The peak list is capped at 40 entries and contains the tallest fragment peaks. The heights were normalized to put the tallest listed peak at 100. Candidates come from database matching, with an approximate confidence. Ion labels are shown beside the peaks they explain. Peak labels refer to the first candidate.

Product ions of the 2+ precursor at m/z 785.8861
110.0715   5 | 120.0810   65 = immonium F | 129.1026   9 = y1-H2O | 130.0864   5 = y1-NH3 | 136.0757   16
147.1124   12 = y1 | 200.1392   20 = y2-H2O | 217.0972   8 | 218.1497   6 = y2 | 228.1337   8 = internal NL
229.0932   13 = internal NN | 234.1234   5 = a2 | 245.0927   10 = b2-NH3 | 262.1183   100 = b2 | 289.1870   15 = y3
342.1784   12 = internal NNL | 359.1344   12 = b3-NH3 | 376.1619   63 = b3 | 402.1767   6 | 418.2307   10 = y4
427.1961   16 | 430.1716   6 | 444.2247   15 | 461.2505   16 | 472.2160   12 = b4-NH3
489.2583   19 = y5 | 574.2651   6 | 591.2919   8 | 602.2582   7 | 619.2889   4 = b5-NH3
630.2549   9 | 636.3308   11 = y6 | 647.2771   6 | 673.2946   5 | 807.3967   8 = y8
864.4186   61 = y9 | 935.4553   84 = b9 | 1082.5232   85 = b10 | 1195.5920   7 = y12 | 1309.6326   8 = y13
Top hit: FNNLFAGGNFAEAAK
Certainty: 0.99
Modified residues: none; Chemical formula: C72H103N19O21; Calculated mass: 1569.7576 Da; Matched intensity: 84%; Backbone bonds with an ion: 10 of 14; From protein: Clathrin heavy chain (cltca, A0A286YAZ4); Species: Danio rerio

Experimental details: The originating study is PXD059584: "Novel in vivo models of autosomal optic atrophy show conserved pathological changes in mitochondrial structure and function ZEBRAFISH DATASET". Organism: Danio rerio. The sample: material: larval heads. Peptides were generated by digestion with trypsin. The measurements were made on Q Exactive. Note that fragments of known charge are reported as if singly charged.